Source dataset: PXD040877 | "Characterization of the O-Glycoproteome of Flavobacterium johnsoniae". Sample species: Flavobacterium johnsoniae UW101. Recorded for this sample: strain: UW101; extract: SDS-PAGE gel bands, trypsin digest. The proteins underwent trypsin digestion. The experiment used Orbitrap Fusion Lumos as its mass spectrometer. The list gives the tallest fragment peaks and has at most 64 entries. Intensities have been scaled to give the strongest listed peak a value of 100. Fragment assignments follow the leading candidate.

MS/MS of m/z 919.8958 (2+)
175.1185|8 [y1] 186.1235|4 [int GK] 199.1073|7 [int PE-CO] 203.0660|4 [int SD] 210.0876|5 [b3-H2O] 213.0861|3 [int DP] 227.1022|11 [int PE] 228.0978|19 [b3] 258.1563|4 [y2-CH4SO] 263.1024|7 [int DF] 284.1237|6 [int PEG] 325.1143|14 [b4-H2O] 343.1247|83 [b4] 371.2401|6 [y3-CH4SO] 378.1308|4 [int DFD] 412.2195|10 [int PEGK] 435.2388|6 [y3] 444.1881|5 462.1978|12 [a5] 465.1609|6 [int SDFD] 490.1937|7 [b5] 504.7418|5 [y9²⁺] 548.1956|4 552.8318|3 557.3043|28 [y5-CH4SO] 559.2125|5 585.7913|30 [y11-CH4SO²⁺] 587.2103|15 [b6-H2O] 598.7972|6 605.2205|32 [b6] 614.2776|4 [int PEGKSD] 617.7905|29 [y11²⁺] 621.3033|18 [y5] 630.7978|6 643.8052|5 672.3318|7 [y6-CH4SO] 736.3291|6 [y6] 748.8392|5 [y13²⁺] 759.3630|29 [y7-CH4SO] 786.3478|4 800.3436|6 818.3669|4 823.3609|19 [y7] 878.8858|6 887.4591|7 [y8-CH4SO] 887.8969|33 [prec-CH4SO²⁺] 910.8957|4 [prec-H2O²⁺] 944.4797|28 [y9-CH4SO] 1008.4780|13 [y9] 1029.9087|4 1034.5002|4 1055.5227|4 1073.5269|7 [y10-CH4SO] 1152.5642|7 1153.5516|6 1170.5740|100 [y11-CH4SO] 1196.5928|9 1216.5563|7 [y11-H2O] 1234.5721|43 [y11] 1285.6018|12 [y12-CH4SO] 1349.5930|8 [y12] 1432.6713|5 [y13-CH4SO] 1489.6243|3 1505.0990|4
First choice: [+26.0157]-GGSDFDPEGKSDGEIM[+15.9949]R, strong, 90%
Mods: an acetaldehyde adduct on the N-terminus and oxidation on M16
Intensity explained: 89%
Cleavages seen: 10 of 16
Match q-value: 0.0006
Protein: Glutamate dehydrogenase (Fjoh_0708, A5FM33)
Location: 127-143
Species: Flavobacterium johnsoniae
Precursor neutral mass: 1837.777 Da
Stretches of unproven order: G1-S3, P7-E8, G9-K10, G13-E14, I15-M16